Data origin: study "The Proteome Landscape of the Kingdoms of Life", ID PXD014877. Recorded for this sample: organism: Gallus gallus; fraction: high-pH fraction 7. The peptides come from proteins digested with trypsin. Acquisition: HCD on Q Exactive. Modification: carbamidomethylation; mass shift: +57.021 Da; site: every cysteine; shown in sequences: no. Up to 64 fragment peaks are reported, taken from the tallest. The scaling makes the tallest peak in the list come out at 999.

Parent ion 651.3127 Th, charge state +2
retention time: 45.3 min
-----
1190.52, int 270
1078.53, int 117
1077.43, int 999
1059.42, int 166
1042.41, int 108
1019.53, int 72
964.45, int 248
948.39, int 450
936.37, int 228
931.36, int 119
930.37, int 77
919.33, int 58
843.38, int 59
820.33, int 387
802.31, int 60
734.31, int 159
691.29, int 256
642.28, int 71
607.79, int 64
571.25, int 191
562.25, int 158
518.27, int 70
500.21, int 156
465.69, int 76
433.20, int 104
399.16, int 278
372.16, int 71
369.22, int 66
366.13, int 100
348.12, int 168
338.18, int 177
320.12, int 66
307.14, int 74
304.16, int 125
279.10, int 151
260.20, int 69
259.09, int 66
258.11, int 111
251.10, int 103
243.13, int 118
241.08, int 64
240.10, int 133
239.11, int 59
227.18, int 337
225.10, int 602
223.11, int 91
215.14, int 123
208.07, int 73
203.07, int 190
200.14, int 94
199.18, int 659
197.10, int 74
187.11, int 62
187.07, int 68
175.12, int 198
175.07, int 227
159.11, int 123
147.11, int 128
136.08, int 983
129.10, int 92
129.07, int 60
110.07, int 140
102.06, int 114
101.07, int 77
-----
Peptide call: SHISETEEELK, fair, 65%
Neutral mass: 1300.611 Da
Labelled peaks:
ion	m/z
Imm-E	102.06
Imm-H	110.07
y1-H2O	129.10
y1	147.11
a2	197.10
b2	225.10
y2	260.20
b3	338.18
y10^2	607.79
y8	964.45
b9	1042.41